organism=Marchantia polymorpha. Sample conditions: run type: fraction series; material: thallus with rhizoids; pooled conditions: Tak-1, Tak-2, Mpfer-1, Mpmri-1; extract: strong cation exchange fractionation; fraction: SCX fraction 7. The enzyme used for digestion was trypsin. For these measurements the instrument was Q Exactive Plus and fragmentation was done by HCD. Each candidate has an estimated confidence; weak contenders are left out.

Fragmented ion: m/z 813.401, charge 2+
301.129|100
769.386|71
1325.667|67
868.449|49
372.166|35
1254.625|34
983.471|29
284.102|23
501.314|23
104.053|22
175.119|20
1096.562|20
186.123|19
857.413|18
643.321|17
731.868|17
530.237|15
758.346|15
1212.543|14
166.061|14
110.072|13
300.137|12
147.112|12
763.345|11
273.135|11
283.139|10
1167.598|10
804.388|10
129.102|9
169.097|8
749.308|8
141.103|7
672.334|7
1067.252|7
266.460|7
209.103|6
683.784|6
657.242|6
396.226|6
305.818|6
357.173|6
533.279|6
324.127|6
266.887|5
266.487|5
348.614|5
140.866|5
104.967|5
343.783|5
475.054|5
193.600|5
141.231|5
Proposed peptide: YHASAIDVPGPEVDR (prob. 99%)
Formula: C71H108N20O24; Share of listed intensity explained: 66%; Bond coverage: 10 of 14; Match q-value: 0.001; Protein: cyanoalanine nitrilase (AXG93_2415s1210, A0A176VW71); Species: Marchantia polymorpha; Order taken from the database: G10-D14
Annotation: 110.072 imm(H) | 175.119 y1 | 209.103 int(HA) | 273.135 a2 | 301.129 b2 | 372.166 b3 | 530.237 b5 | 643.321 b6 | 672.334 y6 | 731.868 y14 2+ | 758.346 b7 | 769.386 y7 | 804.388 precursor-H2O 2+ | 857.413 b8 | 868.449 y8 | 983.471 y9 | 1096.562 y10 | 1167.598 y11 | 1254.625 y12 | 1325.667 y13